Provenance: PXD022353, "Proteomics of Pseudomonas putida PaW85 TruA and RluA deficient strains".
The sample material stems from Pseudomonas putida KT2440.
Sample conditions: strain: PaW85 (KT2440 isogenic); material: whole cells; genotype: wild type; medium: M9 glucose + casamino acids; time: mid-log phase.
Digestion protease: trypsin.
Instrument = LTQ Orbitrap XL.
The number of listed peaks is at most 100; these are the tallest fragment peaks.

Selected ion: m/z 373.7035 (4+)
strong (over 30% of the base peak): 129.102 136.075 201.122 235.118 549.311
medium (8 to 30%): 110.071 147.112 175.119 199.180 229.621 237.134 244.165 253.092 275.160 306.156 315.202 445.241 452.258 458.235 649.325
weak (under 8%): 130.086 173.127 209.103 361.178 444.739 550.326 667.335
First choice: LLDHTTVYPHAPK
Assignment confidence: 0.90
Other possibilities: n/a
Modifications: none
Formula: C69H106N18O19
Monoisotopic mass: 1490.7882 Da
Error: -2.2 ppm
Explained intensity: 79%
Backbone bonds with an ion: 5 of 12
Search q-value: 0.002
From protein: Transcriptional accessory protein (yhgF, Q88R88)
Residues: 434-446
Protein's organism: Pseudomonas putida
Observed mass: 1490.785 Da
Order not shown by the fragments: L1-Y8
Peak labels: 136.075 (imm(Y)), 549.311 (y5+), 129.102 (y1-H2O+), 235.118 (int PH), 201.122 (int TV), 110.071 (imm(H)), 244.165 (y2+), 275.160 (y5++), 306.156 (int PHA), 315.202 (y3+), 253.092 (int DH), 199.180 (a2+), 147.112 (y1+), 452.258 (y4+), 173.127 (int TV-CO), 209.103 (int HA), 130.086 (y1-NH3+)